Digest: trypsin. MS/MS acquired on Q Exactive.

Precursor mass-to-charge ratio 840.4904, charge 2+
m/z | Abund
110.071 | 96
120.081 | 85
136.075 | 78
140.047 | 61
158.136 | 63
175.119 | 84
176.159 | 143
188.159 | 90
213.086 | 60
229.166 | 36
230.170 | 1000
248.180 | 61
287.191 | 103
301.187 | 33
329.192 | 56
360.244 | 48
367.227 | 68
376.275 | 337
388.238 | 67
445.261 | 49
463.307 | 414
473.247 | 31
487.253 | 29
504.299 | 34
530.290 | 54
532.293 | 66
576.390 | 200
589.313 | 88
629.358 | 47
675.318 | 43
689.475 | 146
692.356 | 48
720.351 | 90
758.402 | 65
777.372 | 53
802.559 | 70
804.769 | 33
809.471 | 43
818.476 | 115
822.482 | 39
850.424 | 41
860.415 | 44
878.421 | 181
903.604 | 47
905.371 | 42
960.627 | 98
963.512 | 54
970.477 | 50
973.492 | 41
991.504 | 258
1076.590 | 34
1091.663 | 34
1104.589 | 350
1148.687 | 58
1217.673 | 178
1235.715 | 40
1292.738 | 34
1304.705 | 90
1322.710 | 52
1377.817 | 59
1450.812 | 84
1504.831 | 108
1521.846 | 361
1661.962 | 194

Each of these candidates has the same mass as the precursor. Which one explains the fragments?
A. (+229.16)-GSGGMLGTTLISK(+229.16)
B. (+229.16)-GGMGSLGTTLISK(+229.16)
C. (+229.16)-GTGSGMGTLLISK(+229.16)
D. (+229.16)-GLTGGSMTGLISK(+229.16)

Choice C, (+229.16)-GTGSGMGTLLISK(+229.16).

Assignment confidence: 99%
Fragment assignments: 230.170: whole tag; 463.307: y2; 1104.589: b10; 376.275: y1; 991.504: b9; 576.390: y3; 878.421: b8; 1217.673: b11; 689.475: y4; 287.191: b1; 960.627: y7; 1304.705: b12; 720.351: b6; 589.313: b5; 802.559: y5; 388.238: b2; 532.293: b4; 1148.687: y9; 963.512: a9; 777.372: b7; 445.261: b3; 692.356: a6; 360.244: a2; 903.604: y6; 860.415: b8-18; 973.492: b9-18; 850.424: a8; 1235.715: y10; 1076.590: a10; 1091.663: y8; 504.299: a4; 1292.738: y11